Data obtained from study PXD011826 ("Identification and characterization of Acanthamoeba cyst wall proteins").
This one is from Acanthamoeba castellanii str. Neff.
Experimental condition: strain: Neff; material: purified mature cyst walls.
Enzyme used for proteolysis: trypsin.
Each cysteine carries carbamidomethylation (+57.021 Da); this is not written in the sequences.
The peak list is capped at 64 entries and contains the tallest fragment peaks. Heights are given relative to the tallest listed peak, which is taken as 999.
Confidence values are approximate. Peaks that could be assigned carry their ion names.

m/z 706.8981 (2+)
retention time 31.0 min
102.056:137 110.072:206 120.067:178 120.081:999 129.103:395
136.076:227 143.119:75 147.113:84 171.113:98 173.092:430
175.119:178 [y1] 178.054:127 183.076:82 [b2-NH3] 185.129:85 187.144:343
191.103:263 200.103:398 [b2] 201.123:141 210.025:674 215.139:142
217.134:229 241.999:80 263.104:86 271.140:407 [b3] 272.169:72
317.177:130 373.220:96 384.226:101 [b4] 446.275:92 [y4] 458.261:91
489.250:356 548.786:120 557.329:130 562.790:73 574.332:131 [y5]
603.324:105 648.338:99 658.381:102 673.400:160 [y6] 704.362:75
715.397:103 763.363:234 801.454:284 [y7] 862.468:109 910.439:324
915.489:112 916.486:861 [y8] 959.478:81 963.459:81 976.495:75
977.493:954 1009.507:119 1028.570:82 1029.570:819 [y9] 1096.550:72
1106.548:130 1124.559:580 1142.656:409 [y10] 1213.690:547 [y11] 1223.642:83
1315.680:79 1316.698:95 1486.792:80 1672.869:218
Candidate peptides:
* AQALLDQVQSALR | 0.99
Formula: C60H105N19O20
Monoisotopic mass: 1411.7783 Da
Precursor mass error: +2.3 ppm
Matched intensity: 31%
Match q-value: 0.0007
Protein: Calcium-regulated actin-bundling protein C-terminal domain-containing protein (ACA1_085610, L8HKF5)
Taxon: Acanthamoeba castellanii
Stretches of unproven order: A1-Q2, S10-L12